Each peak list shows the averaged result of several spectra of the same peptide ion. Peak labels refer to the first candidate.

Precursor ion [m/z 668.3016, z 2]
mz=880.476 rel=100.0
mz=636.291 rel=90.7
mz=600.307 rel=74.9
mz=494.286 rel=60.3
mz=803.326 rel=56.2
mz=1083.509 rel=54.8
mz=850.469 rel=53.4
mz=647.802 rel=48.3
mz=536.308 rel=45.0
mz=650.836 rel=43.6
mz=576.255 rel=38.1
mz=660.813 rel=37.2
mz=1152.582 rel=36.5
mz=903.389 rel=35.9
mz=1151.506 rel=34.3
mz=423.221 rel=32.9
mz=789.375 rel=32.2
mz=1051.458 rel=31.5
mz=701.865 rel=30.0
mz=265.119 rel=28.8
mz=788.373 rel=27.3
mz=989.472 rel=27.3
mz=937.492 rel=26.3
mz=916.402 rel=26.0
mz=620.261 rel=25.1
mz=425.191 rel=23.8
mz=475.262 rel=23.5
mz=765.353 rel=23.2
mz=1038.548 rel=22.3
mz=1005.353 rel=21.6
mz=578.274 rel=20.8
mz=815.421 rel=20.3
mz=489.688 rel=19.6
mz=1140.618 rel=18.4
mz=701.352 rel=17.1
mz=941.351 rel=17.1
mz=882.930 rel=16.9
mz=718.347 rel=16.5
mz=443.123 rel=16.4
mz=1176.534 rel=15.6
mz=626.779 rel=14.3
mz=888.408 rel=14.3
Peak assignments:
p-CH4SO(2+) 636.291
y4 494.286
y9(2+) 576.255
y7 903.389
y9 1151.506
b8 1005.353
Peptide: PSTFM(ox)M(ox)DYLAK
P(correct): 90%
Molecular formula: C59H90N12O19S2
Calculated monoisotopic mass: 1334.5887 Da

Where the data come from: The sample was obtained from Zea mays. These are CID spectra.